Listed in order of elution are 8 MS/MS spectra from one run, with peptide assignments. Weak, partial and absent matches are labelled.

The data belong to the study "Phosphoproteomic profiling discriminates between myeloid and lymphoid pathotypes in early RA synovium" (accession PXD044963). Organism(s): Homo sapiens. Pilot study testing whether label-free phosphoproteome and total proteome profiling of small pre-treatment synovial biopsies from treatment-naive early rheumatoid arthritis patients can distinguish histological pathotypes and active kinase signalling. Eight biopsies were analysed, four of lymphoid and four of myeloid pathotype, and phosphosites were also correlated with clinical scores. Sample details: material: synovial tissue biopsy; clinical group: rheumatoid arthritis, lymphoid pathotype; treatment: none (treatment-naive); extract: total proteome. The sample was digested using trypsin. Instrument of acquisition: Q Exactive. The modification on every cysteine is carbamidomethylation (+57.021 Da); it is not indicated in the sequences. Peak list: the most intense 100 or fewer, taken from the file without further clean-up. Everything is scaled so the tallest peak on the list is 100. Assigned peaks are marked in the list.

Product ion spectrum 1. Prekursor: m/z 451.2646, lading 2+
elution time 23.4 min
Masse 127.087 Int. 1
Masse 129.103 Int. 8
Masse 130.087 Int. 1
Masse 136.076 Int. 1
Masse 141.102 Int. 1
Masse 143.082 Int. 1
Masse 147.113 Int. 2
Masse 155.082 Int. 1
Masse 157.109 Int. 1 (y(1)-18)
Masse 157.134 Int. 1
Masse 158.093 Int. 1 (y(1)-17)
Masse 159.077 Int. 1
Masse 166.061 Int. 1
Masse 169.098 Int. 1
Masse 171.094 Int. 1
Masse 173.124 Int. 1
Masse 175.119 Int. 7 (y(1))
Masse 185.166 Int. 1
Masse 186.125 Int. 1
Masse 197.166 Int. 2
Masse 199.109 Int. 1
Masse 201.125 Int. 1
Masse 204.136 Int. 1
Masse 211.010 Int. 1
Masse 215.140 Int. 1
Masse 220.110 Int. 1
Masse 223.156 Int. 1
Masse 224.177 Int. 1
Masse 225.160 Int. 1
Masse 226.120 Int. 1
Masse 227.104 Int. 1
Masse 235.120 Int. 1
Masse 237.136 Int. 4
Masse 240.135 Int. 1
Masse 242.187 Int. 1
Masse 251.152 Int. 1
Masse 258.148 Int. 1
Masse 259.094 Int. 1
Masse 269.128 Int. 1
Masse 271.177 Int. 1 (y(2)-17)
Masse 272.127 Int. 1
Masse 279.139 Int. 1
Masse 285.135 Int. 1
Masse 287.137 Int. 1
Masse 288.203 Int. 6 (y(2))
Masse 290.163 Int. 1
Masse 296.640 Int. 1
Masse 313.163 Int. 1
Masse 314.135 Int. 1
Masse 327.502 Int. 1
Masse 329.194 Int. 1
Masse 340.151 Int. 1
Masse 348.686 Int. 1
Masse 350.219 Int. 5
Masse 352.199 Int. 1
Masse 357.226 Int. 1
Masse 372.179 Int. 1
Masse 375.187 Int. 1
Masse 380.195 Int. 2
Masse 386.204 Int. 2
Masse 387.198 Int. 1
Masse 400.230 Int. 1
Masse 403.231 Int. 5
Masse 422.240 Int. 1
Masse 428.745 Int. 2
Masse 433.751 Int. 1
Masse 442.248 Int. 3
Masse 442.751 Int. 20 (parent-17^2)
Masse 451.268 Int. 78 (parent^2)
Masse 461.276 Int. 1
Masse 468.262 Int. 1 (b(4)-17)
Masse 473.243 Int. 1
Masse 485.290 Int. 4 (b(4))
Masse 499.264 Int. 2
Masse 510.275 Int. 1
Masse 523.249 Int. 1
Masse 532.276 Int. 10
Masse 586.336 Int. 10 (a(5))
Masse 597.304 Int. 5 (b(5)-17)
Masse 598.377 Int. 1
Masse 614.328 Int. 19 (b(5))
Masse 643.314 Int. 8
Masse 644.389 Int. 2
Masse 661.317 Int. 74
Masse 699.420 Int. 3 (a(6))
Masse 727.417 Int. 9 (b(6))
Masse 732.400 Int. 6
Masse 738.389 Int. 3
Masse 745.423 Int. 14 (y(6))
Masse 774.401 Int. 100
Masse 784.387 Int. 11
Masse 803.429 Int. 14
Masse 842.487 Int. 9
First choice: RKEAELR, probability 40%; alternatively EKRAELR, probability 15%

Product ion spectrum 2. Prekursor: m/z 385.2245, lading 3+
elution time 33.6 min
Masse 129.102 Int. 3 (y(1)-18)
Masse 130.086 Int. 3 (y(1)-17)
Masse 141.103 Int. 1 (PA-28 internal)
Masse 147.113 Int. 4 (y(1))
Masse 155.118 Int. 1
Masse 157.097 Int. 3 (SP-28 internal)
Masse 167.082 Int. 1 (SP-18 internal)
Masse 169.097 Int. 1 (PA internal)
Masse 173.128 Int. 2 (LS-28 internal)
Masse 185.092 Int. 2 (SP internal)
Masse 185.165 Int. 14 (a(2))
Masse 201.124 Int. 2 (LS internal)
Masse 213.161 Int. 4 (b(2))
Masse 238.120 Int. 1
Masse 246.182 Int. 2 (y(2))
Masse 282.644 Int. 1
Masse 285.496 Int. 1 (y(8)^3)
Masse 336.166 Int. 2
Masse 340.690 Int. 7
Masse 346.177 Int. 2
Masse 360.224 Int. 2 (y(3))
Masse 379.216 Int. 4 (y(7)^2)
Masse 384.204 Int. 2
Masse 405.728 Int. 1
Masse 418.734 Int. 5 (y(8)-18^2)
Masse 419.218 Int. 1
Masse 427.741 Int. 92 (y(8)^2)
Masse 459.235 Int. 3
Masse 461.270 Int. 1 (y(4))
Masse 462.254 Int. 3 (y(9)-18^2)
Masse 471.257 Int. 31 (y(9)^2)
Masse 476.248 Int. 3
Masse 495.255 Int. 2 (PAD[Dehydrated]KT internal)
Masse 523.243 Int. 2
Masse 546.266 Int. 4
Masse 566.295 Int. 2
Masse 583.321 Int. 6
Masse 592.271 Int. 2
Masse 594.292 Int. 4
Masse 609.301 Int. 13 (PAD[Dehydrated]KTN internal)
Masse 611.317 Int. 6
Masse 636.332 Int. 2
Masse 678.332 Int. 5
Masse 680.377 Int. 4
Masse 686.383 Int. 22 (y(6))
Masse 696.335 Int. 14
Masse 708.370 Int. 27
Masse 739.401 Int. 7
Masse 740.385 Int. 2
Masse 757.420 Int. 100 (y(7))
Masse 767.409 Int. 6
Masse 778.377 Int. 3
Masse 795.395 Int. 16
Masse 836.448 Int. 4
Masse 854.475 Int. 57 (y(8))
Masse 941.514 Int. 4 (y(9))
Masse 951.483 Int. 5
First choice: VLSPAD[Dehydrated]KTNVK, probability 90%
Chemical formula: C51H88N14O16
Intensity explained: 73%

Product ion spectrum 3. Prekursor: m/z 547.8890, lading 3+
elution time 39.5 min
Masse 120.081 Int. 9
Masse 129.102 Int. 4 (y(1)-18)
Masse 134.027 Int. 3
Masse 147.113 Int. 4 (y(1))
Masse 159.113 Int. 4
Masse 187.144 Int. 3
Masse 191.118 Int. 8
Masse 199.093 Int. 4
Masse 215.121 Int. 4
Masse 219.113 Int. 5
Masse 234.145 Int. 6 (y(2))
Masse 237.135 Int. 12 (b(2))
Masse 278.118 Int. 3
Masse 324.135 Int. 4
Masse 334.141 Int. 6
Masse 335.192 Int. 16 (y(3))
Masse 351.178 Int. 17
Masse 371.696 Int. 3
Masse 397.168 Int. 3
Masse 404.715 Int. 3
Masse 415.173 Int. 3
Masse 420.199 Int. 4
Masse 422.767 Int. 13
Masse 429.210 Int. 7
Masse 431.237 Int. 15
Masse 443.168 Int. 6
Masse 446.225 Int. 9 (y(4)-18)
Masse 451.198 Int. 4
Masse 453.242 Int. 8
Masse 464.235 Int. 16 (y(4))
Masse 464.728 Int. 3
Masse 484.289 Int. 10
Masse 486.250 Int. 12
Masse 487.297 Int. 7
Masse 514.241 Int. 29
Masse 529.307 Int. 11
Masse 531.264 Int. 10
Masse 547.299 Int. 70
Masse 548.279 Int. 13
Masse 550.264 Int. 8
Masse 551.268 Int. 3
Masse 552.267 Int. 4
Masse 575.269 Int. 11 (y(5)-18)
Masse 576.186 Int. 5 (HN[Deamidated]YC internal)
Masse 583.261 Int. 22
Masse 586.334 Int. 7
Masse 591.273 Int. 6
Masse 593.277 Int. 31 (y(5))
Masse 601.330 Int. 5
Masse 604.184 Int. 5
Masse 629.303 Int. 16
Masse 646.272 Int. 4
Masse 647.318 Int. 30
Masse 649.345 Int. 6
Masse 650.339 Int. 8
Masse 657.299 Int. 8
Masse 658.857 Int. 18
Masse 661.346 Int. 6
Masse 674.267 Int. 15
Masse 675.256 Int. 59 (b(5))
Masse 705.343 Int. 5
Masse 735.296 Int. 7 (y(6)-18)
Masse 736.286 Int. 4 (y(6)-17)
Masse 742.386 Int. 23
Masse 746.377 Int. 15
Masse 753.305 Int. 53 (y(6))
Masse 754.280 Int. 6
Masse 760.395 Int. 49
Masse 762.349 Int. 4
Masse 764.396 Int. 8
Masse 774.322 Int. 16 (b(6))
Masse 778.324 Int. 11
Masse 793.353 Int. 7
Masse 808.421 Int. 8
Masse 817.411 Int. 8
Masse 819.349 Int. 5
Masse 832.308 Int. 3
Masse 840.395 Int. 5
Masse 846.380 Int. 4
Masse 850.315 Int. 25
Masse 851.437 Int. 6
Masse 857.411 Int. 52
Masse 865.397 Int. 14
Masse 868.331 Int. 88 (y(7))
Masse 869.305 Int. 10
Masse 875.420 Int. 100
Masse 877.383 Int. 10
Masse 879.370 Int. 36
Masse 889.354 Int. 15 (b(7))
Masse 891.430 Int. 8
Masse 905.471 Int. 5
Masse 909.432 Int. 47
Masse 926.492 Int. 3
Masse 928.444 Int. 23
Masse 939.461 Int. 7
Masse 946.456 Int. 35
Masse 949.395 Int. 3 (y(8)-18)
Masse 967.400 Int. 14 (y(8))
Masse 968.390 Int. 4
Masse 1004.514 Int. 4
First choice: VHN[Deamidated]YCVDCEETSK, probability 30%

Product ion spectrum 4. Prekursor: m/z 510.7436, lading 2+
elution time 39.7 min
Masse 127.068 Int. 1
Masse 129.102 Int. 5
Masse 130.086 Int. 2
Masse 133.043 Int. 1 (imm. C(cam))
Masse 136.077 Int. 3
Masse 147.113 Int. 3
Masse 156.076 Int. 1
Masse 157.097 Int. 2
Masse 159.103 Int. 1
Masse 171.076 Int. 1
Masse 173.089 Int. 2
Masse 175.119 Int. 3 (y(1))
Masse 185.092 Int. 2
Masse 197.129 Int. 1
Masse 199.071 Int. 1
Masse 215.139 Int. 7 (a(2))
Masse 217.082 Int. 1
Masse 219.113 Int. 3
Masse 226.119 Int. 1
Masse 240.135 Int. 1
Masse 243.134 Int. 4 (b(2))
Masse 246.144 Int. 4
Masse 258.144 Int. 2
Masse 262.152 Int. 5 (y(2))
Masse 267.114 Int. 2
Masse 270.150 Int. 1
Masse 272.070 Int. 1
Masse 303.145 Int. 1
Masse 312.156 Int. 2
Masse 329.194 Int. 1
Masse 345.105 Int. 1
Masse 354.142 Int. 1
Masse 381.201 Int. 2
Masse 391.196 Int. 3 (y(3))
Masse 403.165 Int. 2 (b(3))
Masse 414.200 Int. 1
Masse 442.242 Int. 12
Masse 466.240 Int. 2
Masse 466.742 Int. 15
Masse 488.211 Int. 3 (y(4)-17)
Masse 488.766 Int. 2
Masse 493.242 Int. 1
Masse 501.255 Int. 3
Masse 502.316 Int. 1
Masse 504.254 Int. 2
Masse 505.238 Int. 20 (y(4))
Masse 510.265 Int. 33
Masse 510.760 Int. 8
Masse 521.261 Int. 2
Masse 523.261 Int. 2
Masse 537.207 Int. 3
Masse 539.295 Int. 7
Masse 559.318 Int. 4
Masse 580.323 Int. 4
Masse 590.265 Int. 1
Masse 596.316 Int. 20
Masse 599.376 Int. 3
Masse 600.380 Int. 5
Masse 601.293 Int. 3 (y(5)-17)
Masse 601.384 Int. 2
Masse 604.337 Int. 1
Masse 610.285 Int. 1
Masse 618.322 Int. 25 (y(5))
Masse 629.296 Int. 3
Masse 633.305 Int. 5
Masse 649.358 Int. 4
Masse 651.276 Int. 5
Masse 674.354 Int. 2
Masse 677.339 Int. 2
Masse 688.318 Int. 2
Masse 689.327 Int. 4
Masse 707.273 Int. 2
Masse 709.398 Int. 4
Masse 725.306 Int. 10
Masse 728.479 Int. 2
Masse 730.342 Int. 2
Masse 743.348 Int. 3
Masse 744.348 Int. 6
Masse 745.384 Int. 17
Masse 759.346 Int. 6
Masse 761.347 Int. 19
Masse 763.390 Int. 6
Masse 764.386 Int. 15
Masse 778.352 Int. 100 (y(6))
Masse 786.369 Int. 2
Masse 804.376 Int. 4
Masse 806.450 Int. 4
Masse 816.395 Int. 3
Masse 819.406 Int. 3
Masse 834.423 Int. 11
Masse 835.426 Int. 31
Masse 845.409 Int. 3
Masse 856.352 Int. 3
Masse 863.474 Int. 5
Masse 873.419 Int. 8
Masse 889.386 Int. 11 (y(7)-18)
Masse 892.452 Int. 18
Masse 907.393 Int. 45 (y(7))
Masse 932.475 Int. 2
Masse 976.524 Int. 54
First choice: LQ[Deamidated]CLNESR, probability 99%
Chemical formula: C40H69N13O16S
Intensity explained: 34%

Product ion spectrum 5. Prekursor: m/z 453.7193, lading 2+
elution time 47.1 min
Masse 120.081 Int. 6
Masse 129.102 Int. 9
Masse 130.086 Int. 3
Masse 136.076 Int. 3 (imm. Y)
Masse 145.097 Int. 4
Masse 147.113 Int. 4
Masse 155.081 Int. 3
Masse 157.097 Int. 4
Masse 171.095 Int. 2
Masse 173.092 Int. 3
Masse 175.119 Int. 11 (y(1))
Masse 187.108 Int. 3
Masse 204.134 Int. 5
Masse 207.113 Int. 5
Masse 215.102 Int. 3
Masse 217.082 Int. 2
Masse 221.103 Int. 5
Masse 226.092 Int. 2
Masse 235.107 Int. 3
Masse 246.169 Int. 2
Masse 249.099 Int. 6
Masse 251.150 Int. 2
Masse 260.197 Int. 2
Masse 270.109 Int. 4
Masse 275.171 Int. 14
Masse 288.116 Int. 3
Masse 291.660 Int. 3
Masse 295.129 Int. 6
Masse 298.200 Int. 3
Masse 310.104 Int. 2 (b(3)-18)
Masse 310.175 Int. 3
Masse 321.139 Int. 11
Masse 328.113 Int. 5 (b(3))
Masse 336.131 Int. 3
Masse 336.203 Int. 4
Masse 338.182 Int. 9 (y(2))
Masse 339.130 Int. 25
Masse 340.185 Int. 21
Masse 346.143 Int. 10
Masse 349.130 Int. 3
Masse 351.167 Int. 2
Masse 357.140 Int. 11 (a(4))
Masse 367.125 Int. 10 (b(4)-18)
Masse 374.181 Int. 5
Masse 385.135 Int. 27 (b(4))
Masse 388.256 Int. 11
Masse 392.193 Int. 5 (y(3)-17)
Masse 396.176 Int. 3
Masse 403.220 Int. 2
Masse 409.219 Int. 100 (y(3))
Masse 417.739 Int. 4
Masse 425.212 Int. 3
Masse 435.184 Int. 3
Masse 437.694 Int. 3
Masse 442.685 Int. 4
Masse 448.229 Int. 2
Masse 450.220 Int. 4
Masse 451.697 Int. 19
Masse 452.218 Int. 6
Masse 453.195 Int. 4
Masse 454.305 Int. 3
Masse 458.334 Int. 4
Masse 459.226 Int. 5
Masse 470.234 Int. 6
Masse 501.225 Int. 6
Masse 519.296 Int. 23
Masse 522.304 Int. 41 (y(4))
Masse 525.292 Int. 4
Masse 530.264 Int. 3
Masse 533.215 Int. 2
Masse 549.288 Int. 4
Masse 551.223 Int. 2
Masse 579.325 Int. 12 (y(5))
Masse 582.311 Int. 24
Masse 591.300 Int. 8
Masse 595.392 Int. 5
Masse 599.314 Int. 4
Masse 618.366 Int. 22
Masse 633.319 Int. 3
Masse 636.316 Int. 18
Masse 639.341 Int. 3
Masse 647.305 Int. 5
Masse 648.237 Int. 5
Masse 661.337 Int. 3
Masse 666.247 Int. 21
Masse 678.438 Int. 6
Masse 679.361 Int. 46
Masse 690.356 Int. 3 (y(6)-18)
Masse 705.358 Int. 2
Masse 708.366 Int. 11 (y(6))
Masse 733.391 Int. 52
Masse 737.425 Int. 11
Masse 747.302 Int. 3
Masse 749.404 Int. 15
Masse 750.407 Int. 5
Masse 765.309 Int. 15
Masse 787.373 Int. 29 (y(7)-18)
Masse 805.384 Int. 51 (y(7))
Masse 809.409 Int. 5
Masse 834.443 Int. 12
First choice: TD[Dehydrated]EGIAYR, probability 80%; alternatively TDE[Dehydrated]GIAYR, probability 5%

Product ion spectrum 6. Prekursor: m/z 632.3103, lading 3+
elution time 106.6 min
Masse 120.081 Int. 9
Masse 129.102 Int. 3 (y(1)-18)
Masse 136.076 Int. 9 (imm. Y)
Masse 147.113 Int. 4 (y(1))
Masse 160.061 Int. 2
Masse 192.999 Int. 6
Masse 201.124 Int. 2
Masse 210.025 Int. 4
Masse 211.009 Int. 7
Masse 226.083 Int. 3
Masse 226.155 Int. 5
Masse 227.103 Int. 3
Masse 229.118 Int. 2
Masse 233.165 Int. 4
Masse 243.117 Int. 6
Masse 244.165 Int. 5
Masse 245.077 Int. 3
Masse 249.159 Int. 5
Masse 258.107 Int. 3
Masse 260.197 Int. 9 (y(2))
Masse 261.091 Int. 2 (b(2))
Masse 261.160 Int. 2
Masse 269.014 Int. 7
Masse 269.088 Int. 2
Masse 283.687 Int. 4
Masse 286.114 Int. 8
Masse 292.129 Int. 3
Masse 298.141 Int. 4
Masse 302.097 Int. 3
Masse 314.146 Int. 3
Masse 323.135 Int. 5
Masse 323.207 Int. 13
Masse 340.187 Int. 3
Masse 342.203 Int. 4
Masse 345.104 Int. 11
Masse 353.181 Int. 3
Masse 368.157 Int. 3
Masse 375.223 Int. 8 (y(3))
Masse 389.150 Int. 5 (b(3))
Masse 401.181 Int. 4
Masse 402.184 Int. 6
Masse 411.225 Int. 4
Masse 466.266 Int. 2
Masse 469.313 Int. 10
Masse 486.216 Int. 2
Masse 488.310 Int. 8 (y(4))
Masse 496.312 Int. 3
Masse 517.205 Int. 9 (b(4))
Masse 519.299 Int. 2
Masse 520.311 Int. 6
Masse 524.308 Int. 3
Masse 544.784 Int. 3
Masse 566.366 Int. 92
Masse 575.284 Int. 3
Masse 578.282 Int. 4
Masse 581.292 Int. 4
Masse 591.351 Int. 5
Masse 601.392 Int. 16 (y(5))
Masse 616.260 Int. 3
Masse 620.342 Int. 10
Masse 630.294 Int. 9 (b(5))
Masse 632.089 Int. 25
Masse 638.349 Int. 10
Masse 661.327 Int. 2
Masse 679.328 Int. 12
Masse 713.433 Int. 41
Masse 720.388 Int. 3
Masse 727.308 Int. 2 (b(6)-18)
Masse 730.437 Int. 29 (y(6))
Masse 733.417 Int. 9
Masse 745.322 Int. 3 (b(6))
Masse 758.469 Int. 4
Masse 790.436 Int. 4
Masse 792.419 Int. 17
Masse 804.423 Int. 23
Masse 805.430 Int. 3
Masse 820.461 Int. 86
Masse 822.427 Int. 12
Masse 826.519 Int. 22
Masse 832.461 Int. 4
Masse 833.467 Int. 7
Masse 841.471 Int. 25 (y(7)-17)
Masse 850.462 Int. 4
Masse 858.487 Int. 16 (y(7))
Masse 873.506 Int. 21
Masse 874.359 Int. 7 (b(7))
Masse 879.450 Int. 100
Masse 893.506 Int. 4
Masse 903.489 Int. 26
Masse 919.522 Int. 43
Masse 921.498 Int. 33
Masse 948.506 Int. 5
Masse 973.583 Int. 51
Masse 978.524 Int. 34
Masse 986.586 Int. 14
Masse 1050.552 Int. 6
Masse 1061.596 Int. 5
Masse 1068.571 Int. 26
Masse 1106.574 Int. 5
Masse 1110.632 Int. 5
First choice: MQ[Deamidated]QQLDEYQELLDIK, probability 90%
Chemical formula: C82H131N19O30S
Intensity explained: 14%

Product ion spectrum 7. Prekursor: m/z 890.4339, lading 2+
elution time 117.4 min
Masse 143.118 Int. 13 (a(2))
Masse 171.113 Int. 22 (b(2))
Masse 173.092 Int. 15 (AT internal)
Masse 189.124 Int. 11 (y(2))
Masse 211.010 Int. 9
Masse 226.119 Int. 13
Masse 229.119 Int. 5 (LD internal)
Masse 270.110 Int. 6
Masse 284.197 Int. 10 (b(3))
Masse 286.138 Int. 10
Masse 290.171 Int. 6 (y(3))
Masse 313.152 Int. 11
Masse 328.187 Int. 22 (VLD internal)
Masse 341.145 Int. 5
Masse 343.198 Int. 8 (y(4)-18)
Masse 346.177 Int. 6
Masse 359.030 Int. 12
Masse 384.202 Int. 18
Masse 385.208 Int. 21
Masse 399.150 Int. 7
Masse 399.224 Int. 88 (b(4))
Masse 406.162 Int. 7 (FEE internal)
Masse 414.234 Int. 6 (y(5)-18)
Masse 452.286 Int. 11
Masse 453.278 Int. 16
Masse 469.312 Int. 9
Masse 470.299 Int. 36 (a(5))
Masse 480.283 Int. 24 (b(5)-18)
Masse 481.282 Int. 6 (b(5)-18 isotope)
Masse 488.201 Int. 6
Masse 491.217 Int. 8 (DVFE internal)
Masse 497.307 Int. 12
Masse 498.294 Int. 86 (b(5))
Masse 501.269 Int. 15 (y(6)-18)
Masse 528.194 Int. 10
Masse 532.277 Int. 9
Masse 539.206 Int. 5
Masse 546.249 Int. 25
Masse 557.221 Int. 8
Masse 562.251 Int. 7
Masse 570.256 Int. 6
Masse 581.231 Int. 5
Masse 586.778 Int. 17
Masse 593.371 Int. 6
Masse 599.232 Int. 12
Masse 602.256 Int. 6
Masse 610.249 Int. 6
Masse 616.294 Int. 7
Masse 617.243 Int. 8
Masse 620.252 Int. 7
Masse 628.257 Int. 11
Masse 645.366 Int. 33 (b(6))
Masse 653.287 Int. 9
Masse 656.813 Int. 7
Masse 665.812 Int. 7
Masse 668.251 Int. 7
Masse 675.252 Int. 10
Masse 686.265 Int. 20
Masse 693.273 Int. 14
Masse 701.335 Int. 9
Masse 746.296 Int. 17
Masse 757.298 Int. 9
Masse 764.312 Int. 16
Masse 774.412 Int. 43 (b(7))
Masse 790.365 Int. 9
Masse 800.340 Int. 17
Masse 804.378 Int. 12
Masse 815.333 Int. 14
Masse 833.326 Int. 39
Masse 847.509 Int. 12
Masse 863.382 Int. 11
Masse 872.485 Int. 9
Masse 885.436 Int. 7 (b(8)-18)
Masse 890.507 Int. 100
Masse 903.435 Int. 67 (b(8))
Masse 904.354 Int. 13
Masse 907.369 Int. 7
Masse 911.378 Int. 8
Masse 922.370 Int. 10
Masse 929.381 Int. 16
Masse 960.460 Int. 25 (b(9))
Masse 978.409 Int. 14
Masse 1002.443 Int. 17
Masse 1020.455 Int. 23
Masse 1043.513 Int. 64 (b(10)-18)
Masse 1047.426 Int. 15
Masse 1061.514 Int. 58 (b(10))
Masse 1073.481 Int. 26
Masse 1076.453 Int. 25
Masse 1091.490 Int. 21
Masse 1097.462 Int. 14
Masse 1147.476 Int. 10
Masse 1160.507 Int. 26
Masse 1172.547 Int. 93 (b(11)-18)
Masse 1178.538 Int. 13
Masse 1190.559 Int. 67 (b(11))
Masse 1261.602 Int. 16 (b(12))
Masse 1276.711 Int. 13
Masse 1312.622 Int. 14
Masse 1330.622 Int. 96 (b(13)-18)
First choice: AVLDVFEEGTEASAATAV, probability 99%
Chemical formula: C77H122N18O30
Intensity explained: 50%
Termini: one end was not made by the enzyme

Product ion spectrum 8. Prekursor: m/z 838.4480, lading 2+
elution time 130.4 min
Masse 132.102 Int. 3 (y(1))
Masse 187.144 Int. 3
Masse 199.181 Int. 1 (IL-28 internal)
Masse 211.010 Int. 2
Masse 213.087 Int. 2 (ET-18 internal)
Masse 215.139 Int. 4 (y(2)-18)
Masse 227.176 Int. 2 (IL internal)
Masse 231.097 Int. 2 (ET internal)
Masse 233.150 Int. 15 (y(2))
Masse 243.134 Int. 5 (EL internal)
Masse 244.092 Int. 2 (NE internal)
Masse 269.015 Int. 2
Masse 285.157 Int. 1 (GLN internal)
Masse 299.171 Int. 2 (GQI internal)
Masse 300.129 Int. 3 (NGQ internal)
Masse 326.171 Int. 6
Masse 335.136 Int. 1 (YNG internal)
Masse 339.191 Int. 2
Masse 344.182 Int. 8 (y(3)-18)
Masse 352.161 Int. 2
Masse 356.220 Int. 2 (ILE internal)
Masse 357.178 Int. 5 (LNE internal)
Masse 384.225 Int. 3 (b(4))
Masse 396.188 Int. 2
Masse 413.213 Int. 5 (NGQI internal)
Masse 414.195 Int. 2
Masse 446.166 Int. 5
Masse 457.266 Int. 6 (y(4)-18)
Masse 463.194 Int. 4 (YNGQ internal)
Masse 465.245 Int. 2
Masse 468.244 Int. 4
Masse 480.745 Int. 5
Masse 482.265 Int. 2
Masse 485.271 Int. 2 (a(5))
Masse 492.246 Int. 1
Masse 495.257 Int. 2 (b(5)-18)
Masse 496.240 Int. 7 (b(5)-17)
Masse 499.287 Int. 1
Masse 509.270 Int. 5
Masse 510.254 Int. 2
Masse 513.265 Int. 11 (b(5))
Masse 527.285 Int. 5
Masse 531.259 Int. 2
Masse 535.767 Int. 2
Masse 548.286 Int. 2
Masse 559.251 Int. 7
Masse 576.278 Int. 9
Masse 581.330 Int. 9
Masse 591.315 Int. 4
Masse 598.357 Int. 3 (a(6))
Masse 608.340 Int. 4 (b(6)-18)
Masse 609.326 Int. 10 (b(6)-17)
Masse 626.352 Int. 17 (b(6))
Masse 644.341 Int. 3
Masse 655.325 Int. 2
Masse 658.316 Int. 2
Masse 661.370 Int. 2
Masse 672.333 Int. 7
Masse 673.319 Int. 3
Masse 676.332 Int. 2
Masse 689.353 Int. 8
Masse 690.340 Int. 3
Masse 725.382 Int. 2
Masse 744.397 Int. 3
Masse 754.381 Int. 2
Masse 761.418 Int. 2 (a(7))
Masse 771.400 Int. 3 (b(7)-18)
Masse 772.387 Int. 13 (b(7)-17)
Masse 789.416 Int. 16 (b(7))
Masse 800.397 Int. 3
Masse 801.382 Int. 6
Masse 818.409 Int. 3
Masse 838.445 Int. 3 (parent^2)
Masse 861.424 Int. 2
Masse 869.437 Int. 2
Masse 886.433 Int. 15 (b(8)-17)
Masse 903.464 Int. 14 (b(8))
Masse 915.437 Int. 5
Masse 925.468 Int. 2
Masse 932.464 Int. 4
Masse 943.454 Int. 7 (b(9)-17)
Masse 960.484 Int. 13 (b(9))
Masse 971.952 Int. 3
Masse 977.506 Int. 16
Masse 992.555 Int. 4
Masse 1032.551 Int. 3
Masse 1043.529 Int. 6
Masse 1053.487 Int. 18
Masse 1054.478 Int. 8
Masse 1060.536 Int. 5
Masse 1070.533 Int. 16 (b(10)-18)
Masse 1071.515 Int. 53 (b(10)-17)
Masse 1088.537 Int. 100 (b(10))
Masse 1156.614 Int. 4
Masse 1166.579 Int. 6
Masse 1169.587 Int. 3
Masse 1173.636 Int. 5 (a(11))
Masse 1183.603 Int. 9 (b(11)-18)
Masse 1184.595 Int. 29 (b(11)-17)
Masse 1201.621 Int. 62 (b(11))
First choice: VGLNELYNGQILETI, probability 99%
Chemical formula: C75H122N18O25
Intensity explained: 68%
Termini: one end was not made by the enzyme